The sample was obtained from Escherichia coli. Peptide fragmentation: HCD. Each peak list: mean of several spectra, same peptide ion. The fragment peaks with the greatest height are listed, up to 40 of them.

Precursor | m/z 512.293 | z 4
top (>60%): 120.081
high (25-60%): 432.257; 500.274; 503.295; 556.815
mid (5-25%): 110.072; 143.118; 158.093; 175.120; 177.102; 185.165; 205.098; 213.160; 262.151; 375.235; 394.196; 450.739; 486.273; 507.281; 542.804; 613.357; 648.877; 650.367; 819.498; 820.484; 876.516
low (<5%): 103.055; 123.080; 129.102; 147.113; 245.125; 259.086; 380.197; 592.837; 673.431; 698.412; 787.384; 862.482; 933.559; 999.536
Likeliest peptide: LVLGN(deam)HDLHLLAVFAGISR - 0.99
Chemical formula: C94H152N26O25; Theoretical neutral mass: 2045.1422 Da; Explained intensity: 58%; Protein match: Bis(5'-nucleosyl)-tetraphosphatase [symmetrical] (apaH, P05637); Residues: 61-79; Protein's organism: Escherichia coli; Residues the ladder does not order: L1-V2, L3-L10, A12-V13
Ions assigned: imm F at 120.081 | y4 at 432.257 | y5 at 503.295 | y2 at 262.151 | a2 at 185.165 | y6 at 650.367 | y5-17 at 486.273 | y1 at 175.120 | b2 at 213.160 | y8 at 820.484 | y3 at 375.235 | imm H at 110.072 | y1-17 at 158.093 | y2-17 at 245.125 | y9 at 933.559